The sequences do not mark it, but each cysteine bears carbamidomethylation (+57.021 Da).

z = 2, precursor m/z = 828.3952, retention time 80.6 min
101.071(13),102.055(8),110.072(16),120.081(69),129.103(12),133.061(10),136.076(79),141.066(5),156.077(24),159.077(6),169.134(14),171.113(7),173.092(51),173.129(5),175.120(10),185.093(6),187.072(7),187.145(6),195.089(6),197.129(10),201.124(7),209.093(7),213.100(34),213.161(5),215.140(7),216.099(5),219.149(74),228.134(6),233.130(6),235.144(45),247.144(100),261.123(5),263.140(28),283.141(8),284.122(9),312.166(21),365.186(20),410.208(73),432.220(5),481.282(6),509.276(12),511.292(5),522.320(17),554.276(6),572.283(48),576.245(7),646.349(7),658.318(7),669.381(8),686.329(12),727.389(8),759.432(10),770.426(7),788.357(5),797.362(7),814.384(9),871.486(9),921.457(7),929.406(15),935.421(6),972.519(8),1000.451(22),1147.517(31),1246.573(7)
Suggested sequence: FVYVFADQNPYVGH
P(correct): 0.99
Modifications: none; Molecular formula: C80H106N18O21; Bond coverage: 11 of 13; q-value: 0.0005; Species: Marchantia polymorpha; Cleavage: one end was not made by the enzyme
Fragment ions:
| m/z | ion |
|---|---|
| 101.071 | imm. Q |
| 110.072 | imm. H |
| 120.081 | imm. F |
| 136.076 | imm. Y |
| 156.077 | y1 |
| 159.077 | AD-CO internal |
| 187.072 | AD internal |
| 195.089 | y2-H2O |
| 213.100 | y2 |
| 219.149 | a2 |
| 233.130 | PY-CO internal |
| 235.144 | VY-CO internal |
| 247.144 | b2 |
| 261.123 | PY internal |
| 263.140 | VY internal |
| 312.166 | y3 |
| 410.208 | b3 |
| 481.282 | a4 |
| 509.276 | b4 |
| 572.283 | y5 |
| 686.329 | y6 |
| 797.362 | y7-NH3 |
| 814.384 | y7 |
| 929.406 | y8 |
| 1000.451 | y9 |
| 1147.517 | y10 |

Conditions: Origin (species): Marchantia polymorpha. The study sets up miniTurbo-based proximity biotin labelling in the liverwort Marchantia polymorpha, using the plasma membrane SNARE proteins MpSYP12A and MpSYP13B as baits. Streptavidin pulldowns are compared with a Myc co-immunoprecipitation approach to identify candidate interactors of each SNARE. Enzyme used for proteolysis: trypsin. Instrument: Q Exactive, HCD.